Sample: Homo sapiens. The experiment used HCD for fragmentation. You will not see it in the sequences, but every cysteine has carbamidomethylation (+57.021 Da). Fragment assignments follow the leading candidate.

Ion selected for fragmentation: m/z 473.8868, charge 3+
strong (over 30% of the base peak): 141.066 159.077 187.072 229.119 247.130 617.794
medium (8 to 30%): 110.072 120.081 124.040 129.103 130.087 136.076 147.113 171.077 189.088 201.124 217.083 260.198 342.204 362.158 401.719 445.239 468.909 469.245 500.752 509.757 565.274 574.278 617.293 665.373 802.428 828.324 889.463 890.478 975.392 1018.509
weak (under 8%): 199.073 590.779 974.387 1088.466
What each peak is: y1 (147.113), y2 (260.198), y10²⁺ (617.293), b2 (187.072), y1-H2O (129.103), y1-NH3 (130.087), a2 (159.077), immonium H (110.072), immonium F (120.081)
Sequence: GESEESHEQFLK
Est. probability: 0.90
Theoretical neutral mass: 1418.6314 Da
Error: +5.1 ppm
Bond coverage: 3 of 11
Organism: Homo sapiens
Neutral mass: 1418.639 Da
Stretches of unproven order: G1-E2, S3-F10